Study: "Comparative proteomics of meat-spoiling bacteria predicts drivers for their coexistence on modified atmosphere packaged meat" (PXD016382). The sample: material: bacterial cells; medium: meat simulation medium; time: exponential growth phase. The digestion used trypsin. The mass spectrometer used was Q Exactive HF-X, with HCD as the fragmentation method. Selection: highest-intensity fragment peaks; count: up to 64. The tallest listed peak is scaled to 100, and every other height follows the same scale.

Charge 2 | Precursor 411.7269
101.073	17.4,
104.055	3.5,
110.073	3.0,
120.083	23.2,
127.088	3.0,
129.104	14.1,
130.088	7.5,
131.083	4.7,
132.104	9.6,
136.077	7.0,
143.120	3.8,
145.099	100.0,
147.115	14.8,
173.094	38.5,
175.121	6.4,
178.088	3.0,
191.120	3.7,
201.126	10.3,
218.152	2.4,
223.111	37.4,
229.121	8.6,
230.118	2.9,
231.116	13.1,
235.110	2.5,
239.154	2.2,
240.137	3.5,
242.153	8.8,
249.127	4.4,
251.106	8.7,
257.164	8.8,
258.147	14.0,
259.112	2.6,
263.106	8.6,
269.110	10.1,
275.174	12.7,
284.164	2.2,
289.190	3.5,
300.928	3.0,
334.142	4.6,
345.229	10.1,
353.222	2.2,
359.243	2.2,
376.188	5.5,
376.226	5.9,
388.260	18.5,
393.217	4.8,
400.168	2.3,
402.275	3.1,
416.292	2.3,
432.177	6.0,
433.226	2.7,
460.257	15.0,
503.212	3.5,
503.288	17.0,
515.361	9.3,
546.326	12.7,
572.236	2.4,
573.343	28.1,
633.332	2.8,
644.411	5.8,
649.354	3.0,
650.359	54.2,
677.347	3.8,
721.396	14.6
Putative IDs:
1. TAFDLQK - secure
Modifications: none; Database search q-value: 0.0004; Observed mass: 821.439 Da; Order not shown by the fragments: none
Annotated peaks: 101.073 = immonium Q; 120.083 = immonium F; 129.104 = y1-H2O; 130.088 = y1-NH3; 145.099 = a2; 147.115 = y1; 173.094 = b2; 201.126 = int. DL-CO; 229.121 = int. DL; 235.110 = int. FD-CO; 242.153 = int. LQ; 257.164 = y2-H2O; 258.147 = y2-NH3; 263.106 = int. FD; 275.174 = y2; 334.142 = int. AFD; 376.188 = int. FDL; 388.260 = y3; 503.288 = y4; 633.332 = y5-NH3; 650.359 = y5; 721.396 = y6